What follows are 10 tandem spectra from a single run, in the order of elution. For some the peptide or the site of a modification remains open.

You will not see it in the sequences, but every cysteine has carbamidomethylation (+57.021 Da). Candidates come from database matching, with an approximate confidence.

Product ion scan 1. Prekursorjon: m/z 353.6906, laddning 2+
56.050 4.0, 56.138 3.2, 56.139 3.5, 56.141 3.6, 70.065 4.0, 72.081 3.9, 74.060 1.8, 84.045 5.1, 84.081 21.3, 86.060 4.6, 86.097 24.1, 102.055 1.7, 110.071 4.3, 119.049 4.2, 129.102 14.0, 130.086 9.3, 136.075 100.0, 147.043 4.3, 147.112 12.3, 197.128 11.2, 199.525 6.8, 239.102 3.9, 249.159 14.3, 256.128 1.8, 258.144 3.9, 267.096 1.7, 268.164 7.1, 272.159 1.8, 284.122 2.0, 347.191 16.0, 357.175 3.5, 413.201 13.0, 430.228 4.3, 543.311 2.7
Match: unassigned

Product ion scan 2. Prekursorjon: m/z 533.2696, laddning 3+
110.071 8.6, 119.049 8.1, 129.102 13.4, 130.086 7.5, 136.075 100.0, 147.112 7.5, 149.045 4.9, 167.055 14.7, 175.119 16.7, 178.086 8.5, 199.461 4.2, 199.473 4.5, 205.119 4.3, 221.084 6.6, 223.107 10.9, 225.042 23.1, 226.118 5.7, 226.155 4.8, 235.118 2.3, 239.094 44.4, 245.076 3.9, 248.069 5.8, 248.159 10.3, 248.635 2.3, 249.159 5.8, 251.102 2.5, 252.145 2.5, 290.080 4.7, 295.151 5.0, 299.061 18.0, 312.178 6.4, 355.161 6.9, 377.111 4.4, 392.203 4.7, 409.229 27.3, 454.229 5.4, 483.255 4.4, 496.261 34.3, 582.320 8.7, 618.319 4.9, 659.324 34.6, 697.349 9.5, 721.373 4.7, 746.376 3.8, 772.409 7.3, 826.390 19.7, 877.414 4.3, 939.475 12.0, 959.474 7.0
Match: YVFTDISYSIPHR (25%)
Fragment matches: 175.119: y1+; 312.178: y2+; 409.229: y3+; 205.119: y3++; 772.409: y6+; 826.390: b7+; 295.151: y2-NH3+; 223.107: internal SY-CO; 235.118: internal PH; 251.102: internal SY; 110.071: Imm-H; 136.075: Imm-Y
Probably mixed in: KPQEVNELYSPHR, 3+, precursor 532.94. Ions: 226.155: b2+; 483.255: b4+; 496.261: y4+; 582.320: b5+; 659.324: y5+

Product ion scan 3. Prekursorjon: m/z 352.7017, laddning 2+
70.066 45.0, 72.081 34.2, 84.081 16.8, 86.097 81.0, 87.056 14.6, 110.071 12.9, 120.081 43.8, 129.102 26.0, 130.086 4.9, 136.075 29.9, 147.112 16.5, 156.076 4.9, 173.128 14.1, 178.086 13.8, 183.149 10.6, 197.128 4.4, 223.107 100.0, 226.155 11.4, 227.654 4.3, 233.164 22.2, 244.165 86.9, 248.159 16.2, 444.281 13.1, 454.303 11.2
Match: unassigned

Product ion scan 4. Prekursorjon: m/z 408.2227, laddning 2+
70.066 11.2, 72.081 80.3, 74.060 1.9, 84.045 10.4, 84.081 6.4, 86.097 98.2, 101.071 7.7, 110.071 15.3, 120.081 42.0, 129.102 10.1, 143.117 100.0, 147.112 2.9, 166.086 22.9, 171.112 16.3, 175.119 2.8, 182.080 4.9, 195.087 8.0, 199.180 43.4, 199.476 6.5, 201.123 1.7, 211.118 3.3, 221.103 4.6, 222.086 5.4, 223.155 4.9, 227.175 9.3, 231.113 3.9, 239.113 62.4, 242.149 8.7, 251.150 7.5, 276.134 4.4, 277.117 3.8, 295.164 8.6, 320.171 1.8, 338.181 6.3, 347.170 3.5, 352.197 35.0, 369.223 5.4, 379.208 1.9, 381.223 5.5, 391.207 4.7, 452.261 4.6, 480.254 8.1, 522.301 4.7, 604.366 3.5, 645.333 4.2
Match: no reliable match

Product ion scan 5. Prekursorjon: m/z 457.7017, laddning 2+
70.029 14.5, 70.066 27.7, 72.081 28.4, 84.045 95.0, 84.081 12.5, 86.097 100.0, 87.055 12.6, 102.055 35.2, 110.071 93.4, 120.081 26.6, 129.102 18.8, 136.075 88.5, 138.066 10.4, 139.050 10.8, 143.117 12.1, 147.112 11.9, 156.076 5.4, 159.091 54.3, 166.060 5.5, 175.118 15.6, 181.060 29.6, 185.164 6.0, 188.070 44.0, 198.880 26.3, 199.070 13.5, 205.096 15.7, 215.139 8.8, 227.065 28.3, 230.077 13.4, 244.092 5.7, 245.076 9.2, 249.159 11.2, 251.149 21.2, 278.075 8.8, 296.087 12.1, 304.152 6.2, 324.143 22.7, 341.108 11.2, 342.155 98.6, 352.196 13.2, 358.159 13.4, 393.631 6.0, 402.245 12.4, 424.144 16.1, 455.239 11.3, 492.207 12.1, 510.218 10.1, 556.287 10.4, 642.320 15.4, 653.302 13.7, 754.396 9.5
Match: no peptide assigned

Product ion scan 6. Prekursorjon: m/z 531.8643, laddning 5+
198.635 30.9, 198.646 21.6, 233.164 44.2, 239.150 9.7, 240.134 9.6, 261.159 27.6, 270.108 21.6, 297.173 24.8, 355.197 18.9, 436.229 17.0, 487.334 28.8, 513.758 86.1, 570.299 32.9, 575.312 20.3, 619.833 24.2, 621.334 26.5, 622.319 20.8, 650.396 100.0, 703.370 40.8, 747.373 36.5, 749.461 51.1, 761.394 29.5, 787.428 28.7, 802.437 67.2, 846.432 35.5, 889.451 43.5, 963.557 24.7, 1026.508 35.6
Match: unassigned

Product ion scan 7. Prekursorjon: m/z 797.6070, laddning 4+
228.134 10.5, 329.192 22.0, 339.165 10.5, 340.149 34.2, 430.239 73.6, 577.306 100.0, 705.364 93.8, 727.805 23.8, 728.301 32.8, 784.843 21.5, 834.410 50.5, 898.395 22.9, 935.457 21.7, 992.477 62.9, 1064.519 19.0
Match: not identified

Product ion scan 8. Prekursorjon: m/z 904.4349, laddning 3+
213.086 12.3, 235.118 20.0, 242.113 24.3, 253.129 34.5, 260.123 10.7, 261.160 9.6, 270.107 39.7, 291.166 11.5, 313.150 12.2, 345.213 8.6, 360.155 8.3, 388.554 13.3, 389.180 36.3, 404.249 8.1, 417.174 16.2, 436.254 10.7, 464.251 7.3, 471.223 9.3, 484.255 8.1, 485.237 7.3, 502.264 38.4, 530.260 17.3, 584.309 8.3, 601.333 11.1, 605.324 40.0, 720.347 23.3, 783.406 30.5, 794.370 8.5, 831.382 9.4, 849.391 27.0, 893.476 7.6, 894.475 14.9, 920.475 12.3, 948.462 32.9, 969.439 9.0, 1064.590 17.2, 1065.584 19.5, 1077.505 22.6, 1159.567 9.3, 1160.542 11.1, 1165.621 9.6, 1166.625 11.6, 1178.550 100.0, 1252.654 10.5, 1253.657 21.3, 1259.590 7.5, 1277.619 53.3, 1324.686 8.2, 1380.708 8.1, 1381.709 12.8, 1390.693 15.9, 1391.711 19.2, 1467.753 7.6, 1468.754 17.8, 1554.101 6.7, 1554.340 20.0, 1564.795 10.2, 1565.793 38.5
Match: unknown

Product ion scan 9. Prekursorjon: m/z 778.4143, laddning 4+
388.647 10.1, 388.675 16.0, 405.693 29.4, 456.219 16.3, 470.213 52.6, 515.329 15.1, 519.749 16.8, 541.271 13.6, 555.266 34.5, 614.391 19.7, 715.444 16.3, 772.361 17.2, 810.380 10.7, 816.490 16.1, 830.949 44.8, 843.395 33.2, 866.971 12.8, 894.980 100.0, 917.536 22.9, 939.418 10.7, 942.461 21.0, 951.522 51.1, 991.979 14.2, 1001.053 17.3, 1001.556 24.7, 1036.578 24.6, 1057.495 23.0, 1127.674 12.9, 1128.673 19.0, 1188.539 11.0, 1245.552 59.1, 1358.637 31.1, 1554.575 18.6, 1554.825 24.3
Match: unknown
Some peaks fit a peptide that may have been co-isolated: VVIGMDVAASEFYR, 2+, precursor 778.89. Ions: 772.361: y6+; 843.395: y7+; 942.461: y8+; 1057.495: y9+; 1188.539: y10+; 1245.552: y11+; 1358.637: y12+

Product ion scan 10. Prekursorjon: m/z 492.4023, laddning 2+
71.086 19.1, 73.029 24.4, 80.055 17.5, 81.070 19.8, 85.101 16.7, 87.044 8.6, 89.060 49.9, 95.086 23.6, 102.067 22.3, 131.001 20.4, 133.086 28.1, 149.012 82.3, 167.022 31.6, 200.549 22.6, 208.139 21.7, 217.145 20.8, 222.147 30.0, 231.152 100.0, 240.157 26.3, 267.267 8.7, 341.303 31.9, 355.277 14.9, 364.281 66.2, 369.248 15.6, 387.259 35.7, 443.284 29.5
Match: not identified

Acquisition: Organism: Bos taurus. Recorded for this sample: strain: TBL20 (BL20 infected with Theileria annulata Hissar); material: extracellular vesicles from culture supernatant; treatment: Theileria annulata infection; time: 12 hours conditioning; medium: RPMI with 20% EV-depleted fetal calf serum; extract: ultracentrifugation EV pellet, tryptic digest. Cleaved with trypsin. Instrument of acquisition: Q Exactive.